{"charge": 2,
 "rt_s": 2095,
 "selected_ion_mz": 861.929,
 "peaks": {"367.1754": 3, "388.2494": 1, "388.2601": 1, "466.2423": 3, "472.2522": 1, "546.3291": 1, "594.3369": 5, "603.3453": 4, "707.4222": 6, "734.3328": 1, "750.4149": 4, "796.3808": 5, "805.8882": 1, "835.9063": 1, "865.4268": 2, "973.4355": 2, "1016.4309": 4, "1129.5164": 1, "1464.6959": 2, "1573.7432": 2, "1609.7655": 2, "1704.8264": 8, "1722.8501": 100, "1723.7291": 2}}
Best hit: THQVKIC(+47.98)DFGSAKQL
Probability: 0.90
PTMs: trioxidation on C7
Theoretical neutral mass: 1721.8407 Da
Explained intensity: 88%
Neutral mass: 1721.843 Da
Assigned peaks: 388.2601 is y3, 546.3291 is y5, 603.3453 is y6, 750.4149 is y7, 865.4268 is y8, 1016.4309 is y9, 1129.5164 is y10, 367.1754 is b3, 466.2423 is b4, 594.3369 is b5, 707.4222 is b6, 973.4355 is b8, 796.3808 is b14 2+, 1573.7432 is b14-H2O, 1722.8501 is precursor

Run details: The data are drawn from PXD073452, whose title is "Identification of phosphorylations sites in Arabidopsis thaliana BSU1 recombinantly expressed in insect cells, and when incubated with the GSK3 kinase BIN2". The origin of the sample is Arabidopsis thaliana. Recombinant proteins run on SDS-PAGE, Coomassie-stained bands excised and digested with trypsin or chymotrypsin; nano-LC C18 reversed-phase separation with data-dependent MS/MS on a timsTOF Pro (PASEF) or Orbitrap Fusion (HCD, ion trap MS2). For digestion, chymotrypsin was used.